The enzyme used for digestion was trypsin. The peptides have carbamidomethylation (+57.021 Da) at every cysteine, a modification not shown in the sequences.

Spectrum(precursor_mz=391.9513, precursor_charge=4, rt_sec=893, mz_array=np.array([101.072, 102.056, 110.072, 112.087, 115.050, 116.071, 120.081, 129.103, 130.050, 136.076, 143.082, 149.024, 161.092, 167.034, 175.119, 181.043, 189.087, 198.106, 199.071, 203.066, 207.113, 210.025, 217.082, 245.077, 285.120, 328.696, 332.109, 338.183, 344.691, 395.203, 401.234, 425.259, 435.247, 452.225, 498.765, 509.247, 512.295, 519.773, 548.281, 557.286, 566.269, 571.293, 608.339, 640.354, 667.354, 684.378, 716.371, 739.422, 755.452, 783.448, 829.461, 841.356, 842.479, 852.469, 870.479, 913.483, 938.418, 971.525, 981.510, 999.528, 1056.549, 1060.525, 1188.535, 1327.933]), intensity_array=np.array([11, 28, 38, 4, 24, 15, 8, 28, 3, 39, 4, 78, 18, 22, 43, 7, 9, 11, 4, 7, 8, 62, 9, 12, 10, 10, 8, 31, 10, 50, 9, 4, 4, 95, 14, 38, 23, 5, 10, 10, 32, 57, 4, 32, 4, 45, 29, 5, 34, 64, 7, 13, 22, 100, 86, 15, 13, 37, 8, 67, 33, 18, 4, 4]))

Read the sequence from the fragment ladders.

Converting the precursor at m/z 391.9513 (4+) to neutral mass gives 1563.776 Da.

Take water plus a proton (19.018) as the start and read the y series from the C-terminus:
y1 175.119: +156.101 = R
y2 338.183: +163.064 = Y
y3 395.203: +57.020 = G
y4 452.225: +57.022 = G
y5 509.247: +57.022 = G
y6 566.269: +57.022 = G
Last y ion to MH+: 998.51 = a gap (residues unknown)

b-ion ladder, read starting at the N-terminus, from a single proton (1.007):
b? 571.293: +570.286 = a gap (residues unknown)
b? 684.378: +113.085 = L/I
b? 783.448: +99.070 = V
b? 870.479: +87.031 = S
b? 999.528: +129.049 = E
b? 1056.549: +57.021 = G

That gives [gap 570.286]LVSEGGGGYR; these steps do not settle the rest. L = Leu or Ile.

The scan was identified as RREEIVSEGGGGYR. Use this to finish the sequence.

RREE accounts for the 570.286 gap (calc. 570.287).
Peptide mass: 1563.775 Da (calculated).

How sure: 0.99
Marked peaks: 102.056 is immonium E | 112.087 is immonium R-NH3 | 115.050 is int(GG) | 136.076 is immonium Y | 175.119 is y1 | 189.087 is int(SE-CO) | 198.106 is y3^2 | 199.071 is int(SE-H2O) | 217.082 is int(SE) | 338.183 is y2 | 395.203 is y3 | 452.225 is y4 | 509.247 is y5 | 519.773 is b9-H2O^2 | 548.281 is b10-H2O^2 | 557.286 is b10^2 | 566.269 is y6 | 571.293 is b4 | 667.354 is b5-NH3 | 684.378 is b5 | 755.452 is a6 | 783.448 is b6 | 852.469 is b7-H2O | 870.479 is b7 | 971.525 is a8 | 981.510 is b8-H2O | 999.528 is b8 | 1056.549 is b9